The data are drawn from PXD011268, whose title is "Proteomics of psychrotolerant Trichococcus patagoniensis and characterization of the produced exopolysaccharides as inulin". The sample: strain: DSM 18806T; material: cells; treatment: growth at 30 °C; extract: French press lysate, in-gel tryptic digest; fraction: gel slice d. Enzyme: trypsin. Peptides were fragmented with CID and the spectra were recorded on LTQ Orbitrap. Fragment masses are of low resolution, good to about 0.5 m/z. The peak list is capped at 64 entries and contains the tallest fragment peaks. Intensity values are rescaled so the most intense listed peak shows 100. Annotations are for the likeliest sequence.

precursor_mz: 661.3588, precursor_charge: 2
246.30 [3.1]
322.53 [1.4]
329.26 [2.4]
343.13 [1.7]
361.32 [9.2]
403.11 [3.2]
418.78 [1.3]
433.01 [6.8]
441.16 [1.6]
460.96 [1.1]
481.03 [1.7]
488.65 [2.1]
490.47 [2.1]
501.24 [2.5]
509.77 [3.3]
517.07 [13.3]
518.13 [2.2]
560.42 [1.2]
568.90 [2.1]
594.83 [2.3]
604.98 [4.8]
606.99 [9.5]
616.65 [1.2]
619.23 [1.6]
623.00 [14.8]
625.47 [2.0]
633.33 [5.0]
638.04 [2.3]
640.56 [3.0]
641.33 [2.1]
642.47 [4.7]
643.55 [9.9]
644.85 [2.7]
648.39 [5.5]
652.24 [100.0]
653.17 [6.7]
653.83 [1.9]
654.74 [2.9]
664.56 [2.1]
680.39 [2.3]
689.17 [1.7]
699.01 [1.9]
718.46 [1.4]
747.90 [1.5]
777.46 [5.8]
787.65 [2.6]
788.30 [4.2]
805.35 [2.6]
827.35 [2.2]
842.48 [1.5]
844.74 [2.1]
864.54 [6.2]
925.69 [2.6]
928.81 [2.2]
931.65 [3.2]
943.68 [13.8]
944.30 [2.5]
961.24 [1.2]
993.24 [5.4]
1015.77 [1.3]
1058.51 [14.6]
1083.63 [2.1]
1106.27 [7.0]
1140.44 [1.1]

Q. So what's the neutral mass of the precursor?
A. Neutral mass: 1320.703 Da; formula: (m/z − 1.00728) × 2.

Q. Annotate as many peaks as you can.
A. y2 +VK 246.30, y3 +D 361.32, y6 +FGV 664.56, y8 +SL 864.54, b3 +QSI 329.26, b7 805.35, b7-17 788.30, b9-18 943.68, b10-18 1058.51, y5 or a5 517.07, parent-18^2 652.24

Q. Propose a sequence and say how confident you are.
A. QSIESLFGVDVK (confident, 99%)

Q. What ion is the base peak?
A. Peak at m/z 652.24, assigned parent-18^2: the whole peptide after loss of water.

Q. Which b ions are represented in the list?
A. b3 and b7.